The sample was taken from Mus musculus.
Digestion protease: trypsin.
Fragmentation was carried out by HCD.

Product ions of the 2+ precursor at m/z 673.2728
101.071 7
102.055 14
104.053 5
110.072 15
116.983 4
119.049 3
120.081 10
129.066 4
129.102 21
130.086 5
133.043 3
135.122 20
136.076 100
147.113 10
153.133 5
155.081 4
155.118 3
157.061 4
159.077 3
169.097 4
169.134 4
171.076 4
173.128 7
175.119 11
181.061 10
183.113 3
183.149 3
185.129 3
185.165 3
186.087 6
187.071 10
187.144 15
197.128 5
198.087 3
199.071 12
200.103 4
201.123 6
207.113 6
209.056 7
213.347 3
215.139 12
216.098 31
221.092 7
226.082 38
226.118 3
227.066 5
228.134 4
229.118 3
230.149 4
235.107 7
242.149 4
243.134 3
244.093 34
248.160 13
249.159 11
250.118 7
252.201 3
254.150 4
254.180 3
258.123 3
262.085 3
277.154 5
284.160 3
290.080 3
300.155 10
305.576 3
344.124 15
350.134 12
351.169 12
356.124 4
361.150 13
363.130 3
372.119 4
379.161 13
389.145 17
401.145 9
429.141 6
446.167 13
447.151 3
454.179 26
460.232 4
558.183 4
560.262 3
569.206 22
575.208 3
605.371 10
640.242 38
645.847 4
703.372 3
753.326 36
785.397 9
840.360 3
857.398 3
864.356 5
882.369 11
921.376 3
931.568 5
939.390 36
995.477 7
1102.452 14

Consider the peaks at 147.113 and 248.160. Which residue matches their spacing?
The gap is 101.047, which matches threonine (T), residue mass 101.048.

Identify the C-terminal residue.
Lysine, symbol K.

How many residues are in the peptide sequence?
Peptide length = 12 residues.

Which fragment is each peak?
147.11 y1 +K, 248.16 y2 +T, 351.17 y3 +C, 454.18 y4 +C, 569.21 y5 +D, 640.24 y6 +A, 753.33 y7 +L, 882.37 y8 +E, 939.39 y9 +G, 1102.45 y10 +Y, 244.09 b2 +EN, 129.10 y1-H2O, 130.09 y1-NH3, 230.15 y2-H2O, 864.36 y8-H2O, 921.38 y9-H2O, 226.08 b2-H2O, 227.07 b2-NH3, 389.15 b3-H2O, 446.17 b4-H2O, 447.15 b4-NH3, 575.21 b5-H2O, 102.06 a1, 216.10 a2, 379.16 a3, 159.08 internal GE-CO, 185.13 internal LA, 187.07 internal GE, 215.14 internal EL-CO, 221.09 internal YG, 243.13 internal EL, 290.08 internal ADC, 300.16 internal GEL, 350.13 internal YGE, 136.08 immonium Y

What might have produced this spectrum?
ENYGELADCCTK
Confidence in the match: firm, 99%

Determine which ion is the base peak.
The peak at m/z 136.076 belongs to immonium Y, i.e. the immonium ion of tyrosine.